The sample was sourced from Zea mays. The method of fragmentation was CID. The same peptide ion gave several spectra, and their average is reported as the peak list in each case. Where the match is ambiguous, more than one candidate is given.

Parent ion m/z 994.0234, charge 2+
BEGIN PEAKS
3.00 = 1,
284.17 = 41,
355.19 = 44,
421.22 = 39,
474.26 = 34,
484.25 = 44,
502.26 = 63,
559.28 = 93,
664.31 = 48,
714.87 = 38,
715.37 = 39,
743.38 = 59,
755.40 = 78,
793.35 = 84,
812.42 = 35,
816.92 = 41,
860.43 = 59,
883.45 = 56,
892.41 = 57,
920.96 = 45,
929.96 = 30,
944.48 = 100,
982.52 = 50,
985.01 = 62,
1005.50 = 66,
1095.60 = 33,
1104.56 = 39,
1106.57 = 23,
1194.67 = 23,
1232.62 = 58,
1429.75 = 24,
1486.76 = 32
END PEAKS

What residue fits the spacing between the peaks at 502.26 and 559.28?
A difference of 57.02 is observed; it matches glycine (G), residue mass 57.02.

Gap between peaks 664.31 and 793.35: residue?
Here the gap is 129.04, a match for glutamate (E) with its residue mass of 129.04.

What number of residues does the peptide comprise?
Length: 19 residues.

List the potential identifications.
VPASFGPVGAVLVENEHHK
Chance of being right: 0.99
Lower-ranked matches: none in contention

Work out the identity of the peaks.
284.17 is y2 | 355.19 is b4 | 421.22 is y3 | 474.26 is a5 | 484.25 is b5-H2O | 502.26 is b5 | 559.28 is b6 | 664.31 is y5 | 714.87 is y13^2 | 715.37 is y13^2 13C | 743.38 is y14^2 | 755.40 is b8 | 793.35 is y6 | 812.42 is b9 | 816.92 is y15^2 | 860.43 is y16^2 | 883.45 is b10 | 892.41 is y7 | 920.96 is b18^2 | 944.48 is y18^2 | 982.52 is b11 | 985.01 is p-H2O^2 | 1005.50 is y8 | 1095.60 is b12 | 1104.56 is y9 | 1194.67 is b13 | 1232.62 is y11